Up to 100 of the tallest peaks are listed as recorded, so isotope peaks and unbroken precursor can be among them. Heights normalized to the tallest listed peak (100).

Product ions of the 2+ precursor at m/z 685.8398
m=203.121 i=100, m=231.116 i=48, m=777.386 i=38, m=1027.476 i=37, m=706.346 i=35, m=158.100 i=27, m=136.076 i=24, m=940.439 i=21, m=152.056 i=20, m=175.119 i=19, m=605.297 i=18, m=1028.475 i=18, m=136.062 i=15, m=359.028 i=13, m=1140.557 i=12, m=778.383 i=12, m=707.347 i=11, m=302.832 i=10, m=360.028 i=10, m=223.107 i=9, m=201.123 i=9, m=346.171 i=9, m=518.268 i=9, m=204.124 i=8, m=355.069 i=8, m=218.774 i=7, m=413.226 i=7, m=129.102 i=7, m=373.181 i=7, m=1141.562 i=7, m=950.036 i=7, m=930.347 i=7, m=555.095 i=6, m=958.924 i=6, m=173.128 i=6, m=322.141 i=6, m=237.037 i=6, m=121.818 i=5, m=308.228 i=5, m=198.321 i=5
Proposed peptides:
#1 MVISYATSGANTR	0.99
PTMs: none; Formula: C57H95N17O20S; Theoretical neutral mass: 1369.6660 Da; Precursor mass error: -0.7 ppm; Matched intensity: 71%; Backbone bonds with an ion: 8 of 12
Peak assignments: Imm-Y at 136.08; internal IS-CO at 173.13; y1 at 175.12; internal IS at 201.12; a2 at 203.12; a2 isotope at 204.12; b2 at 231.12; internal SYA at 322.14; y3-NH3 at 373.18; b4-H2O at 413.23; y5 at 518.27; y6 at 605.30; y7 at 706.35; y7 isotope at 707.35; y8 at 777.39; y8 isotope at 778.38; y9 at 940.44; y10 at 1027.48; y10 isotope at 1028.48; y11 at 1140.56; y11 isotope at 1141.56

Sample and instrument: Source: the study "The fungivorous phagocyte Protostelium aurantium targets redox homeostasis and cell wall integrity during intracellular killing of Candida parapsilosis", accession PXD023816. The study covers Lodderomyces parapsilosis and Planoprotostelium fungivorum. Experimental condition: material: amoeba trophozoite cytoplasmic granules; medium: 2 mM phosphate buffer with Candida parapsilosis as food; extract: 2% acetic acid extract of membrane pellet, 10 kDa concentrated. Protease: trypsin. Acquired on Q Exactive HF.